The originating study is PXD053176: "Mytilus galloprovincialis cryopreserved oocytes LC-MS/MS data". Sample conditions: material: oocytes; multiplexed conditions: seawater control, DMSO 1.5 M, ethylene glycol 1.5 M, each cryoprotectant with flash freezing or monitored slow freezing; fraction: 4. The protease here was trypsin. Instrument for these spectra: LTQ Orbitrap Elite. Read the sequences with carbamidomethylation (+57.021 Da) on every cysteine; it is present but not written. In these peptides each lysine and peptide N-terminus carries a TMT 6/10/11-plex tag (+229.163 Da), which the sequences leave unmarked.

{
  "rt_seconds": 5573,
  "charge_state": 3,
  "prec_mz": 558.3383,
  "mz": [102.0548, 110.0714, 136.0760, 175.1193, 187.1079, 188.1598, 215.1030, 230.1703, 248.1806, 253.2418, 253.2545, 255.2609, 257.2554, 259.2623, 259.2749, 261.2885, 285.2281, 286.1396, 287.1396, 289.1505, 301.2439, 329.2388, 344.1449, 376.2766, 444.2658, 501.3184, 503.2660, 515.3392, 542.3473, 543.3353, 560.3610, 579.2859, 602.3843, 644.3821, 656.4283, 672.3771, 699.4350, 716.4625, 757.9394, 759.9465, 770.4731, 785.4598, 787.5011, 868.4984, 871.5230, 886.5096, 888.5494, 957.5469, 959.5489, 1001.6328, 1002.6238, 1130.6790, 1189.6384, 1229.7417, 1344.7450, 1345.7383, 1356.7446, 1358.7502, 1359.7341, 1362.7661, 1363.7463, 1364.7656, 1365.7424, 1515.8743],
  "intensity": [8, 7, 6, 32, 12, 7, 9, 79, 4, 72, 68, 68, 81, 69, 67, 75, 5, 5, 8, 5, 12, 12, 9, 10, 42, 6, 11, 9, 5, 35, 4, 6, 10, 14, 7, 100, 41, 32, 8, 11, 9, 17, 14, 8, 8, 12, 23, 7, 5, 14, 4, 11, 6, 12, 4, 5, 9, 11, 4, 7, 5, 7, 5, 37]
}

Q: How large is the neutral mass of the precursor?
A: The m/z less the proton mass (1.00728), all multiplied by 3, is 1671.993 Da.

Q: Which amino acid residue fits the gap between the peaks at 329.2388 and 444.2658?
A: The residue matching the gap of 115.0270 is aspartate (D), residue mass 115.0269.

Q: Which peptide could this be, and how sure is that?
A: VDVEITAPSKR, 99%

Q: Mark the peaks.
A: 175.1193 -> y1 +R; 716.4625 -> y4 +PSK; 787.5011 -> y5 +A; 888.5494 -> y6 +T; 1001.6328 -> y7 +I; 501.3184 -> y7++; 1130.6790 -> y8 +E; 1229.7417 -> y9 +V; 329.2388 -> b1 +V; 444.2658 -> b2 +D; 543.3353 -> b3 +V; 672.3771 -> b4 +E; 785.4598 -> b5 +I; 886.5096 -> b6 +T; 957.5469 -> b7 +A; 602.3843 -> y3-NH3; 699.4350 -> y4-NH3; 770.4731 -> y5-NH3; 871.5230 -> y6-NH3; 868.4984 -> b6-H2O; 301.2439 -> a1; 515.3392 -> a3; 644.3821 -> a4; 344.1449 -> int(DVE); 542.3473 -> int(PSK); 102.0548 -> E immonium; 230.1703 -> intact tag

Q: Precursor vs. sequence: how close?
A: That is an error of +0.3 ppm, since the calculated m/z is 558.3381.

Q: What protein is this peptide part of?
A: Filamin (MGAL_10B000650, A0A8B6DL75), residues 644 to 654.